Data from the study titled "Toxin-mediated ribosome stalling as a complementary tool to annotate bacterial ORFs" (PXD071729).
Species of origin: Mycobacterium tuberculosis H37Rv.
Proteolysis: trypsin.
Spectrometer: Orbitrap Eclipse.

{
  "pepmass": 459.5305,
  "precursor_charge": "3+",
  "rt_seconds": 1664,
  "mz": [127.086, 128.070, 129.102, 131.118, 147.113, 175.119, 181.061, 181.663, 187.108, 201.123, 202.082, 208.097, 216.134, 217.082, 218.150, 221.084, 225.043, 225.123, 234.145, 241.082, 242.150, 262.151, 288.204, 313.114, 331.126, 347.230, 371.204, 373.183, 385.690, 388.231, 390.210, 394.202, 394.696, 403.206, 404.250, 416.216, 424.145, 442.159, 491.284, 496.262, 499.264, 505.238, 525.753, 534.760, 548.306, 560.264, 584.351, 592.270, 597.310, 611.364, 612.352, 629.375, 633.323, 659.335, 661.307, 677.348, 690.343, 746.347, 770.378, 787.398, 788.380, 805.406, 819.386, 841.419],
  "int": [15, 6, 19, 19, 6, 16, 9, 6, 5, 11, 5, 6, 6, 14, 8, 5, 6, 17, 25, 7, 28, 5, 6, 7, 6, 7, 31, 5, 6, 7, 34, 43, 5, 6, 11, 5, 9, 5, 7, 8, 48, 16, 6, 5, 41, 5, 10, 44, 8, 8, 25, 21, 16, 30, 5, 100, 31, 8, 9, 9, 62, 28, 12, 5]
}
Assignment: DEGSM(ox)AHTDELR - strong
PTMs: oxidation on M5
Explained intensity: 7%
Backbone bonds with an ion: 5 of 11
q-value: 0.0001
Species: Mycobacterium tuberculosis
Neutral mass: 1375.570 Da
Order taken from the database: D1-M5, T8-E10
Identified fragments:
175.12	y1
633.32	y5
217.08	a2
770.38	y6
288.20	y2
385.69	y6++
841.42	y7
Probably co-isolated: IQEGSGLSK (2+, m/z 459.75): y1 147.11, y2 234.15, b2 242.15, y3 347.23, y4 404.25, y5 491.28, y6 548.31, y7 677.35, y8 805.41